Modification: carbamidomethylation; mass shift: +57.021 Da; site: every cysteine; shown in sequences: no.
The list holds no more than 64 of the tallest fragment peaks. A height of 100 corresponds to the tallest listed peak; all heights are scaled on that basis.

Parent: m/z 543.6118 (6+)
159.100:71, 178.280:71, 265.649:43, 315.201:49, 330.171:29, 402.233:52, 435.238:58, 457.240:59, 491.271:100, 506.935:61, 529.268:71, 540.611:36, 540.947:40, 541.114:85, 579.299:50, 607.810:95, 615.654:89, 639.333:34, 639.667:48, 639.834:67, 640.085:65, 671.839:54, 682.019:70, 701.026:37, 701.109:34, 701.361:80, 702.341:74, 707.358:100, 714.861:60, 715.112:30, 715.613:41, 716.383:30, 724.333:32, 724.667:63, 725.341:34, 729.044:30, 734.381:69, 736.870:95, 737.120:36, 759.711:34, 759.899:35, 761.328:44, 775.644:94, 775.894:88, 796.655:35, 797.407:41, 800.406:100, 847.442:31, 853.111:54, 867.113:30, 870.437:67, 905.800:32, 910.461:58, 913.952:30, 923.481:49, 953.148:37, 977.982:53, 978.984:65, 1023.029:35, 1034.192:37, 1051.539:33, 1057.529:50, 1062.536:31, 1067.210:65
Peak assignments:
- 159.100: z1 +R
- 315.201: z2 +R
- 402.233: z3 +S
- 265.649: z4^2+ +Q
- 330.171: z5^2+ +E
- 491.271: z8^2+ +KPP
- 435.238: z11^3+ +QPP
- 716.383: z12^2+ +Q
- 759.899: z13^2+ +S
- 506.935: z13^3+
- 615.654: z16^3+ +TPQ
- 639.333: z17^3+ +A
- 682.019: z18^3+ +Q
- 701.026: z19^3+ +G
- 457.240: c5
- 702.341: c8 +SGT
- 579.299: c12^2+
- 607.810: c13^2+ +G
- 671.839: c14^2+ +Q
- 707.358: c15^2+ +A
- 870.437: c18^2+ +TPQ
- 913.952: c19^2+ +S
- 977.982: c20^2+ +Q
- 867.113: c26^3+
- 639.667: z17^3+ 13C
- 701.361: z19^3+ 13C
Ranked matches:
1. GSPTPSGTRPTTGQATPQSQQPPKPPEQSRR	99%
Molecular formula: C135H222N46O48
Calculated mass: 3255.6345 Da
Explained intensity: 43%
Neutral mass: 3255.627 Da
Order taken from the database: G1-P5, S6-T8, R9-T12, T16-Q18, Q21-P23, K24-P26

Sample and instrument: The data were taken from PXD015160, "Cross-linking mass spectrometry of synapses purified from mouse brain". Source species: Mus musculus. The sample: material: hippocampal synaptosomes; treatment: DSSO cross-linking. Protein digestion was performed with trypsin. Acquisition: ETD on LTQ Orbitrap.